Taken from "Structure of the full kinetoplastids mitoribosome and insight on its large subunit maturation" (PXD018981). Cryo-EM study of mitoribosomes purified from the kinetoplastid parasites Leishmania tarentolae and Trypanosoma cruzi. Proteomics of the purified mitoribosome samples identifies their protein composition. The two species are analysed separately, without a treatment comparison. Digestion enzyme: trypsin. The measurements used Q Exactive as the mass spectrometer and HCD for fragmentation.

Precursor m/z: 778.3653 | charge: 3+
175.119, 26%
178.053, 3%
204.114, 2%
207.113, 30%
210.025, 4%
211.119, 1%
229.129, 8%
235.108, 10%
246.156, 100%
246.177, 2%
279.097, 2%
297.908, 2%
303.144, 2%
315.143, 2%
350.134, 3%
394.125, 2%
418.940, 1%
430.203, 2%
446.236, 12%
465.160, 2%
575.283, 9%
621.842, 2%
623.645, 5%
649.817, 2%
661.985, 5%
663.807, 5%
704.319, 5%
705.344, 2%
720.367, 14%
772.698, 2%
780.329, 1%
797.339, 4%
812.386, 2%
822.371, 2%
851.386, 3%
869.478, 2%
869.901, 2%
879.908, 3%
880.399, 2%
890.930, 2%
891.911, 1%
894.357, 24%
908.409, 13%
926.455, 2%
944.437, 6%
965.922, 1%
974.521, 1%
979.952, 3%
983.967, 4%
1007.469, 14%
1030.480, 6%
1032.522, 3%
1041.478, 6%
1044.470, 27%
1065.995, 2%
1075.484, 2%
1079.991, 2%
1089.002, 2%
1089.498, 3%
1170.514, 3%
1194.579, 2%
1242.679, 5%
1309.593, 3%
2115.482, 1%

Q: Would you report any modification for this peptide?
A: No modification to report.

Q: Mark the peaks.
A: 175.12 y1; 207.11 a2; 229.13 y2-17; 235.11 b2; 246.16 y2; 279.10 int(YD); 350.13 b3; 394.13 int(YDD); 430.20 int(DASR); 446.24 y4; 465.16 b4; 575.28 y5; 661.99 y17^3; 663.81 b11^2; 704.32 y6; 720.37 y12^2; 772.70 prec-17^3; 851.39 y7; 879.91 b15^2; 890.93 y15-17^2; 894.36 b8; 908.41 y8; 926.46 y16-17^2; 944.44 b16^2; 979.95 b17^2; 983.97 y17-17^2; 1007.47 y9; 1041.48 y18-17^2; 1044.47 b18^2; 1079.99 b19^2; 1170.51 b10; 1309.59 b11-17

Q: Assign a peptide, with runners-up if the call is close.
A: AYDDASRDIYRVGFEEAEAR (prob. 0.99)